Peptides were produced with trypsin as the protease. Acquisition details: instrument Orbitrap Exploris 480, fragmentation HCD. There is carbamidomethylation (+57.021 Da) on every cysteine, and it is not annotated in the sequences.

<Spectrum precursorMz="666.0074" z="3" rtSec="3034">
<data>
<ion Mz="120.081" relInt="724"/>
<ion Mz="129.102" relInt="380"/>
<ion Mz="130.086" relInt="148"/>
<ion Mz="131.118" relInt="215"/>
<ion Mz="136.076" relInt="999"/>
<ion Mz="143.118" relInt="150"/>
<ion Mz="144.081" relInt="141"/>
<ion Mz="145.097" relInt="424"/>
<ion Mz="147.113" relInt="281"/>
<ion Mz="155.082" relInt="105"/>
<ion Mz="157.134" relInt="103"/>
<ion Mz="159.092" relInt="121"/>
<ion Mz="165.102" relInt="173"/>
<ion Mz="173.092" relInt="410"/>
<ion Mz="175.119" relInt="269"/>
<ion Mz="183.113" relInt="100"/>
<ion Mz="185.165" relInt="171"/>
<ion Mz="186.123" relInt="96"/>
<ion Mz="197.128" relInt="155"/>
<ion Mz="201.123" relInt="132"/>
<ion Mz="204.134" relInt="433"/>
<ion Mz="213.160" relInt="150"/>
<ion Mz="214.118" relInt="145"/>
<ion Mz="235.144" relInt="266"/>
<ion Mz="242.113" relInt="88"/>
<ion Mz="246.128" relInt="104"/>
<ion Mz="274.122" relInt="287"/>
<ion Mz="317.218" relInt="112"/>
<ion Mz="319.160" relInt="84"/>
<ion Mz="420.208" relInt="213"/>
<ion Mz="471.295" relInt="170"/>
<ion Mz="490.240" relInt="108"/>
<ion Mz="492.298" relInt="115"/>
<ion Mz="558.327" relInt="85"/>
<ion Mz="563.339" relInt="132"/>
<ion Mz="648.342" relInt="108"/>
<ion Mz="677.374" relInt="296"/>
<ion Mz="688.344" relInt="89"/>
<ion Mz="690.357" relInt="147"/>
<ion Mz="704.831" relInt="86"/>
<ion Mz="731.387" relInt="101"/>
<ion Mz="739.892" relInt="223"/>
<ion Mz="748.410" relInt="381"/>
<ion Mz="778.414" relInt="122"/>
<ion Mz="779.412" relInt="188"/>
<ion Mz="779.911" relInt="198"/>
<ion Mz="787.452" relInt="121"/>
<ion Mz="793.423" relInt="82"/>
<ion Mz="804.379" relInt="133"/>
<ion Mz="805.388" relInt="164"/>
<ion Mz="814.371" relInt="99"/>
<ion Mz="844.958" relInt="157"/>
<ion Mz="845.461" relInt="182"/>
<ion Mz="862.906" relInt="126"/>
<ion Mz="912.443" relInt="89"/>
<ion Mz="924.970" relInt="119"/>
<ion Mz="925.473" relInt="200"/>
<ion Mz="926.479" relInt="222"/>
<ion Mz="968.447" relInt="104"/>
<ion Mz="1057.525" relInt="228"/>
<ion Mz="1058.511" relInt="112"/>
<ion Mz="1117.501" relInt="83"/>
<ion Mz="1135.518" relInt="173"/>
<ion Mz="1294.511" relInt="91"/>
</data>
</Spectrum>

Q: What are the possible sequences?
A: FCDLRPTSGTLANAAVFR
Probability correct: 99%
Also possible: nothing close

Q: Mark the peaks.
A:
120.081,imm(F)
748.410,y7
677.374,y6
175.119,y1
925.473,y17++ 13C
845.461,y16++ 13C
1135.518,b10
844.958,y16++
563.339,y5
787.452,y15++
924.970,y17++
492.298,y4
731.387,y7-NH3
1117.501,b10-H2O